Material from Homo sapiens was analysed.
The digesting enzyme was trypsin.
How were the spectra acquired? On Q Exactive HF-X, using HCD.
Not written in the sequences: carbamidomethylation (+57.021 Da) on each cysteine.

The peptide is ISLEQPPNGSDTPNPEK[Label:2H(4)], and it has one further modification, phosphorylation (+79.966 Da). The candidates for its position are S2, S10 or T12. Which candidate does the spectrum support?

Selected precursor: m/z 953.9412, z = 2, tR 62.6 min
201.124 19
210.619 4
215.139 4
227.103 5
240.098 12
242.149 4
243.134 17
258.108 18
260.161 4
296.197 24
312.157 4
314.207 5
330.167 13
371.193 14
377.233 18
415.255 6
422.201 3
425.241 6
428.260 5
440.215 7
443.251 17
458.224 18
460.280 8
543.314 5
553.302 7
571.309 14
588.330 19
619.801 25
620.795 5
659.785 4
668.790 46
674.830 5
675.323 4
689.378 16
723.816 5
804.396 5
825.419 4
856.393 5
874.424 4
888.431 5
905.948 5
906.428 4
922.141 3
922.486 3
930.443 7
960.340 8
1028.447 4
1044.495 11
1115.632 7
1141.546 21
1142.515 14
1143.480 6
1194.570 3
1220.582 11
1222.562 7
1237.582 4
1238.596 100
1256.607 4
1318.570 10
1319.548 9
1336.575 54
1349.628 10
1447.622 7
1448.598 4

The site is S10, and the peptide is written ISLEQPPNGS[Phospho]DTPNPEK[Label:2H(4)]. Placement on S10 fits y6 at 689.378 and y7 at 804.396; placement on T12 does not. A modification at S10 accounts for b2 at 201.124, y12^2+ at 668.790 and y12 at 1336.575, whereas one at S2 does not.

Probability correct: 98%
Fragment matches: 201.124 b2 | 215.139 internal-LE-28 | 227.103 internal-PE | 240.098 internal-EQ-18 | 243.134 internal-LE | 258.108 internal-EQ | 296.197 b3-18 | 312.157 internal-SLE-18 | 314.207 b3 | 330.167 internal-SLE | 371.193 internal-LEQ | 377.233 y3 | 415.255 a4 | 425.241 b4-18 | 443.251 b4 | 458.224 internal-SLEQ | 543.314 a5 | 553.302 b5-18 | 571.309 b5 | 588.330 y5 | 619.801 y12-98^2+ | 659.785 y12-18^2+ | 668.790 y12^2+ | 689.378 y6 | 723.816 y13-18^2+ | 804.396 y7 | 930.443 y9-98 | 1044.495 y10-98 | 1141.546 y11-98 | 1238.596 y12-98 | 1318.570 y12-18 | 1319.548 b12 | 1336.575 y12